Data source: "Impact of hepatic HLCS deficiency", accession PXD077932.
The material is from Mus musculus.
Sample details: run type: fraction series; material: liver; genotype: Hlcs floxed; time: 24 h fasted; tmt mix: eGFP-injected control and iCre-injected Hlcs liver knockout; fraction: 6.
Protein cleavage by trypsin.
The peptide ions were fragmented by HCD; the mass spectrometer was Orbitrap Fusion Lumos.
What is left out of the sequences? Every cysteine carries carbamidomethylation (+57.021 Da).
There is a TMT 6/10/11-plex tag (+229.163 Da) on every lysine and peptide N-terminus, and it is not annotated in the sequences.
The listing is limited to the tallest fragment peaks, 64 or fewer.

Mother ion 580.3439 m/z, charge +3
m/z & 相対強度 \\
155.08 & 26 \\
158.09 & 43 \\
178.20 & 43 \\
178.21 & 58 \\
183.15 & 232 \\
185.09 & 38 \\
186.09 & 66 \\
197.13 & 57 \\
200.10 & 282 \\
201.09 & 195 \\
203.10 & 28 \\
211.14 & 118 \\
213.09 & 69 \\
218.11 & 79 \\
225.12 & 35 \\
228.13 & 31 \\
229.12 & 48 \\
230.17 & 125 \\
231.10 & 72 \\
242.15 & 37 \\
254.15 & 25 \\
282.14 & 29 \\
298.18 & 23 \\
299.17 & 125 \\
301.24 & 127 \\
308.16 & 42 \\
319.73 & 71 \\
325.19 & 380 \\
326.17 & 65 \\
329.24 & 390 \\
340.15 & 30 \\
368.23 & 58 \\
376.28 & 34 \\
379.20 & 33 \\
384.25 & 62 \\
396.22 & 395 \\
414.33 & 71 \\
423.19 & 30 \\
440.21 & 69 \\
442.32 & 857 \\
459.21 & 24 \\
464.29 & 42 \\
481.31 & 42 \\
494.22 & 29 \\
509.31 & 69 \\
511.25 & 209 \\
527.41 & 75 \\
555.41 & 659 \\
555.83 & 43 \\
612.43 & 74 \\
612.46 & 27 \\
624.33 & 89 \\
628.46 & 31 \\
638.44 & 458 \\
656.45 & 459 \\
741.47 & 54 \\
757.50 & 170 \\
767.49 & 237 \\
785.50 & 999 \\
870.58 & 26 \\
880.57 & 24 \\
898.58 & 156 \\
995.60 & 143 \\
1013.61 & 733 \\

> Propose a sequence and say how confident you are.
  VIITEIDPINALQA (0.99)

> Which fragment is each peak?
- 218.11: y2+
- 329.24: b1+
- 442.32: b2+
- 555.41: b3+
- 656.45: b4+
- 785.50: b5+
- 898.58: b6+
- 1013.61: b7+
- 200.10: y2-H2O+
- 201.09: y2-NH3+
- 638.44: b4-H2O+
- 767.49: b5-H2O+
- 880.57: b6-H2O+
- 995.60: b7-H2O+
- 301.24: a1+
- 414.33: a2+
- 527.41: a3+
- 628.46: a4+
- 757.50: a5+
- 870.58: a6+
- 158.09: NA-CO internal
- 183.15: PI-CO internal
- 185.09: DP-CO internal
- 186.09: NA internal
- 203.10: TE-CO internal
- 211.14: PI internal
- 213.09: DP internal
- 228.13: IN internal
- 229.12: ID internal
- 231.10: TE internal
- 242.15: LQ internal
- 299.17: INA internal
- 325.19: PIN internal
- 326.17: IDP internal
- 396.22: PINA internal
- 440.21: DPIN internal
- 459.21: TEID internal
- 509.31: PINAL internal
- 230.17: intact tag

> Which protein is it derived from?
Adenosylhomocysteinase (Ahcy, P50247), residues 239 to 252; the same sequence is also encoded elsewhere (other genes: 2).

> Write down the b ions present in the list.
b1, b2, b3, b4, b5, b6 and b7.